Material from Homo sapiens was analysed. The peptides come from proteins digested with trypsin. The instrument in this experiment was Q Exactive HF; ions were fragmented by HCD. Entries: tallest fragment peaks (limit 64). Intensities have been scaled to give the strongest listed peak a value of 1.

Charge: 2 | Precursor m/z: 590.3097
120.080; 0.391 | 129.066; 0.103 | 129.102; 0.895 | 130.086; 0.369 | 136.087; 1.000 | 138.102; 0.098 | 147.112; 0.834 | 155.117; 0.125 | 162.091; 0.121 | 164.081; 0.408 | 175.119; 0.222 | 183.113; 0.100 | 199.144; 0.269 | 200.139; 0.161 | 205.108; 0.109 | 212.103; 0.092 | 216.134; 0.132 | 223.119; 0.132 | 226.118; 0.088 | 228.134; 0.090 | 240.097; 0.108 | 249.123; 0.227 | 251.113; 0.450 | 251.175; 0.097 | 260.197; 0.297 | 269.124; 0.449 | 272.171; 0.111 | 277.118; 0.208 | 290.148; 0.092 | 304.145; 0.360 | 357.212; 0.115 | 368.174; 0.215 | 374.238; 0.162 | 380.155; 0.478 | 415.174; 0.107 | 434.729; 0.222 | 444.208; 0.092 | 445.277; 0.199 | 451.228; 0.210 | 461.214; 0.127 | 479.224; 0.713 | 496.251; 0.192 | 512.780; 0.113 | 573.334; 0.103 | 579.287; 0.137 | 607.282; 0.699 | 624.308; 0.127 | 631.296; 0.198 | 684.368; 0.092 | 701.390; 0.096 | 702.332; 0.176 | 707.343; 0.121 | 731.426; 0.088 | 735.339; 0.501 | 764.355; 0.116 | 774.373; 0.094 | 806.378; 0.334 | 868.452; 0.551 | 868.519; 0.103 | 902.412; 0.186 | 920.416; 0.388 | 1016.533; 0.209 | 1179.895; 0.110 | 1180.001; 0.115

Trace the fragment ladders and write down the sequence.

Precursor neutral mass is 1178.605 Da (m/z 590.3097, charge state 2+).

y series | from C-terminus | start H2O + H+ (19.018):
y1 147.112: +128.094 = K
y2 260.197: +113.085 = L/I
y3 374.238: +114.041 = N
y4 445.277: +71.039 = A
y5 573.334: +128.057 = Q
y6 701.390: +128.056 = Q
y(n) 1016.533: +315.143 = a gap of unknown composition
What is left from the last y ion to MH+: 163.08 = a gap consistent with Y

b series read N-terminus first; origin at a proton (1.007):
b1 164.081: +163.074 = a gap consistent with Y
b2 251.113: +87.032 = S
b3 380.155: +129.042 = E
b4 479.224: +99.069 = V
b5 607.282: +128.058 = Q
b6 735.339: +128.057 = Q
b7 806.378: +71.039 = A
b8 920.416: +114.038 = N
Between the last b ion and the whole peptide (MH+ - H2O): 241.19 = a gap (could be K + L/I, in either order)

Sequence with mass gaps: {163.074}SEVQQANLK. L stands for leucine or isoleucine, which have the same mass.

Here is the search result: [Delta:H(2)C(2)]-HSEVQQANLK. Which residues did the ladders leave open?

[Delta:H(2)C(2)]-H weighs 163.075, for the gap of 163.074.
The peptide's calculated mass is 1178.604 Da.

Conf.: good, 85%
Fragment matches: 147.112 -> y1 +K, 260.197 -> y2 +L, 374.238 -> y3 +N, 445.277 -> y4 +A, 573.334 -> y5 +Q, 701.390 -> y6 +Q, 1016.533 -> y9 +SEV, 164.081 -> b1 +[Delta:H(2)C(2)]-H, 251.113 -> b2 +S, 380.155 -> b3 +E, 479.224 -> b4 +V, 607.282 -> b5 +Q, 304.145 -> b5++, 735.339 -> b6 +Q, 368.174 -> b6++, 806.378 -> b7 +A, 920.416 -> b8 +N, 129.102 -> y1-H2O, 130.086 -> y1-NH3, 357.212 -> y3-NH3, 684.368 -> y6-NH3, 461.214 -> b4-H2O, 902.412 -> b8-H2O, 136.087 -> a1, 223.119 -> a2, 451.228 -> a4, 579.287 -> a5, 707.343 -> a6, 200.139 -> int. VQ-CO, 228.134 -> int. VQ, 444.208 -> int. SEVQ